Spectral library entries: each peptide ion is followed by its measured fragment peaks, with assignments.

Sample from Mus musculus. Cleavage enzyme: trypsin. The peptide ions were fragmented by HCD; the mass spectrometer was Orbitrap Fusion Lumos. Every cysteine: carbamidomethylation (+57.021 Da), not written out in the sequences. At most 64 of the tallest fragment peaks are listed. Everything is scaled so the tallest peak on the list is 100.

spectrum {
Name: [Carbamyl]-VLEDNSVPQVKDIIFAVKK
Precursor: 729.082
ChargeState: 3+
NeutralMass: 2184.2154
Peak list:
120.08(16.12) <immonium F>
129.10(33.57) <y1-H2O>
143.08(51.46) <b1>
147.11(12.07) <y1>
157.10(10.71)
178.26(31.43)
185.17(16.22)
213.16(16.19)
215.14(9.58) <int LE-CO>
226.12(14.26) <int PQ>
243.13(22.22) <int LE>
248.16(9.88)
256.17(28.96) <b2>
270.18(18.39)
275.21(16.86) <y2>
284.20(11.83)
299.10(10.42)
325.15(8.78)
385.21(11.45) <b3>
428.14(13.85)
527.21(8.76)
560.82(8.98)
592.38(9.64) <y5>
627.74(10.67)
628.24(11.30)
634.25(12.09)
634.75(12.40)
676.27(67.24)
676.39(12.73)
676.76(20.61)
693.43(100.00) <y12^2>
719.64(17.85)
720.31(22.47)
742.97(15.52) <y13^2>
761.38(15.82)
786.48(16.32) <y14^2>
789.37(18.86)
794.47(10.47)
795.47(19.57)
806.39(12.53)
808.44(15.43)
843.50(16.56) <y15^2>
844.01(22.06)
861.47(34.34)
892.49(12.54) <y16-NH3^2>
901.01(49.33) <y16^2>
918.41(11.26)
933.57(14.12) <y8>
957.03(19.06) <y17-NH3^2>
965.54(58.66) <y17^2>
966.53(35.52)
974.55(14.10)
1022.08(46.79) <y18^2>
1045.44(8.68)
1103.59(23.09)
1111.65(17.95)
1112.68(11.05)
1120.63(15.37)
1174.62(10.43)
1351.52(22.48)
1356.71(9.61)
1385.84(56.14) <y12>
1386.87(43.36)
1387.85(15.82)
}
How sure: 85%